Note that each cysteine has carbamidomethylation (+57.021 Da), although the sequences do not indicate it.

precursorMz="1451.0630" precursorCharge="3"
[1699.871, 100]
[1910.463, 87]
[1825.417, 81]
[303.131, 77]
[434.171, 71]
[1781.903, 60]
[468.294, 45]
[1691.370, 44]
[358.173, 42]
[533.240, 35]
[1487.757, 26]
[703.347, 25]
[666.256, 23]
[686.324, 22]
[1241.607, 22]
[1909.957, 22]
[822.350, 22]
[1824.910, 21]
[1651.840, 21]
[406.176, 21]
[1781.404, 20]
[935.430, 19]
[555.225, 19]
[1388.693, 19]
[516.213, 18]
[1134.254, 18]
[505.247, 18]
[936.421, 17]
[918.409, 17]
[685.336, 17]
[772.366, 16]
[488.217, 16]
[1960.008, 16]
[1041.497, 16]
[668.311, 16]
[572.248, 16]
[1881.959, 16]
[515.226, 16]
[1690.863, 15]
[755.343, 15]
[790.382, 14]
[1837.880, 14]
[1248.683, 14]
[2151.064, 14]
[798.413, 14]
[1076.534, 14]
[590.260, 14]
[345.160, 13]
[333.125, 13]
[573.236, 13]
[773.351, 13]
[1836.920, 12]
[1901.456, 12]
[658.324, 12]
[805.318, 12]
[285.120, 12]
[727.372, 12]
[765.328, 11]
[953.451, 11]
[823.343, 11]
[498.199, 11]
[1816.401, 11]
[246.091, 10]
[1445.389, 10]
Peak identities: y4 at 468.29 | y7 +SGD at 727.37 | y8 +A at 798.41 | y10 +NE at 1041.50 | y12 +SL at 1241.61 | y13 +F at 1388.69 | y14 +V at 1487.76 | y19 at 2151.06 | y31(2+) at 1699.87 | y32(2+) +Y at 1781.40 | y33(2+) +S at 1824.91 | y35(2+) +GL at 1909.96 | b3 +TSN at 303.13 | b4 +M at 434.17 | b5 +V at 533.24 | b6 +G at 590.26 | b7 +L at 703.35 | b8 +S at 790.38 | b9 +Y at 953.45 | y31-H2O(2+) at 1690.86 | y31-NH3(2+) at 1691.37 | y33-NH3(2+) at 1816.40 | y35-NH3(2+) at 1901.46 | b3-H2O at 285.12 | b5-H2O at 515.23 | b5-NH3 at 516.21 | b6-H2O at 572.25 | b6-NH3 at 573.24 | b7-H2O at 685.34 | b7-NH3 at 686.32 | b8-H2O at 772.37 | b8-NH3 at 773.35 | b9-H2O at 935.43 | b9-NH3 at 936.42 | a4 at 406.18 | a5 at 505.25 | p-NH3(3+) at 1445.39 | internal NM at 246.09 | internal SNM at 333.13 | internal NMV at 345.16 | y32(2+) iso1 at 1781.90 | y33(2+) iso1 at 1825.42 | y35(2+) iso1 at 1910.46
Peptide candidates:
1. TSNMVGLSYPPAVIEALKDVDKWSFDVFSLNEASGDHALK (confidence 0.90)
Mods: none | Elemental formula: C196H300N48O62S | Precursor error: +3.5 ppm | Source protein: Dual specificity calcium/calmodulin-dependent 3',5'-cyclic nucleotide phosphodiesterase 1C (PDE1C, Q14123) | Protein positions: 147-186 | Taxon: Homo sapiens | Order taken from the database: T1-N3, P10-D21, K22-D26, S29-L30, N31-E32, S34-D36, H37-K40

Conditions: Sample source (organism): Homo sapiens. Digestion of the proteins employed trypsin. Fragmentation method: HCD.